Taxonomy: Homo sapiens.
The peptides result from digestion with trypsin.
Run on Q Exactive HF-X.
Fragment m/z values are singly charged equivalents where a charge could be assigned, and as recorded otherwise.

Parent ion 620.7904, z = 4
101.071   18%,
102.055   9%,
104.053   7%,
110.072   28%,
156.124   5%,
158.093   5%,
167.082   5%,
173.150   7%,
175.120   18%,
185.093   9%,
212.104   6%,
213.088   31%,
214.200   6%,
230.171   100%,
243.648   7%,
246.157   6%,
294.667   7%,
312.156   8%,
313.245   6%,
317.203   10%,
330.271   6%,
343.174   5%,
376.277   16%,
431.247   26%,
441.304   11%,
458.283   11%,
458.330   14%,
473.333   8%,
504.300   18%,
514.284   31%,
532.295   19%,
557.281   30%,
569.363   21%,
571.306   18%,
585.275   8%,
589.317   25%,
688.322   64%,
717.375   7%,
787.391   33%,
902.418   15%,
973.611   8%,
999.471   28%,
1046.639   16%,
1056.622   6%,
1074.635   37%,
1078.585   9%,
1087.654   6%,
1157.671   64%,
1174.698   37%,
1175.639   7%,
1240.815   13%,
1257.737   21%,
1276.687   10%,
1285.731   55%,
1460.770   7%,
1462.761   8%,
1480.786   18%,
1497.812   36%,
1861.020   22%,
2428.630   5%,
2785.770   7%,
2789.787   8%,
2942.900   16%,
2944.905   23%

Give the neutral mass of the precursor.
Subtract 1.00728 from the m/z and multiply the result by 4: 2479.132 Da.

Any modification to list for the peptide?
Yes, namely a TMT 6/10/11-plex tag on the N-terminus, a TMT 6/10/11-plex tag on K6, phosphorylation on T7 and phosphorylation on S13.

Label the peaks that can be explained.
175.12 is y1 +R, 246.16 is y2 +A, 317.20 is b1 +(tmt)-S, 431.25 is b2 +N, 532.30 is b3 +T, 589.32 is b4 +G, 717.38 is b5 +Q, 1074.64 is b6 +K(tmt), 158.09 is y1-NH3, 343.17 is y3-NH3, 557.28 is y5-H3PO4, 688.32 is y6-H3PO4, 787.39 is y7-H3PO4, 902.42 is y8-H3PO4, 999.47 is y9-H3PO4, 514.28 is b3-H2O, 571.31 is b4-H2O, 1056.62 is b6-H2O, 1157.67 is b7-H3PO4, 1285.73 is b8-H3PO4, 1462.76 is b9-H2O, 1497.81 is b10-H3PO4, 504.30 is a3, 1046.64 is a6, 185.09 is PD-CO internal, 213.09 is PD internal, 312.16 is PDV internal, 101.07 is Imm-Q, 104.05 is Imm-M, 230.17 is intact tag

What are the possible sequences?
(tmt)-SNTGQK(tmt)T(ph)QPDVMS(ph)QNAR
Estimated probability: 99%

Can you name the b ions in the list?
b1, b2, b3, b4, b5 and b6.

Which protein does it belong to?
Serine/threonine-protein kinase SMG1 (SMG1, Q96Q15), residues 3544 to 3560.